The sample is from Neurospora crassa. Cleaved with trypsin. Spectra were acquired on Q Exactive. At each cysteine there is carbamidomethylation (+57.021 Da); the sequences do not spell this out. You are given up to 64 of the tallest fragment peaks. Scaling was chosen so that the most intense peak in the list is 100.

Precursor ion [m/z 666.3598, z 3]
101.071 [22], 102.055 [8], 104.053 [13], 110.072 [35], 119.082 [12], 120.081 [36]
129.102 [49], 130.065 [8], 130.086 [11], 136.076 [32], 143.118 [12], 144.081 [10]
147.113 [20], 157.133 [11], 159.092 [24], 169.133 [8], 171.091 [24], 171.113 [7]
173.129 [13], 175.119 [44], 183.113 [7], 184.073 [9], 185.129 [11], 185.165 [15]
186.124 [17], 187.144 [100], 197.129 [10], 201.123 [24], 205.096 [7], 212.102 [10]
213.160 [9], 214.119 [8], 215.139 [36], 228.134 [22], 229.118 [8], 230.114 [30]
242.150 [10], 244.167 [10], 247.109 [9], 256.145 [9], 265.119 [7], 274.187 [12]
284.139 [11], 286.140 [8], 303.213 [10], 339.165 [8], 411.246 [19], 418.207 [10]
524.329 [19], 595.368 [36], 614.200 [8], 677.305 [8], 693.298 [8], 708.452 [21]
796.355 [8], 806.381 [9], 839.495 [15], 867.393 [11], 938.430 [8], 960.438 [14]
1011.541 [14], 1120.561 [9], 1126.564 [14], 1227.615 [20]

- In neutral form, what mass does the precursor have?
  Using (m/z − 1.00728) × 3, the mass is 1996.058 Da.

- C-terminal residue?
  Arginine, symbol R.

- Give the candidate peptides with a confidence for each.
  TLTQLNVTDGDMLALHVR
Estimated probability: 0.90

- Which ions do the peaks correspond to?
  175.12 y(1), 274.19 y(2), 411.25 y(3), 524.33 y(4), 595.37 y(5), 708.45 y(6), 839.50 y(7), 1011.54 y(9), 1126.56 y(10), 1227.62 y(11), 215.14 b(2), 197.13 b(2)-18, 187.14 a(2), 101.07 Q immonium, 104.05 M immonium, 110.07 H immonium

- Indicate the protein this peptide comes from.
  DNA damage-inducible protein 1 (ddi-1, Q7S906), residues 61 to 78.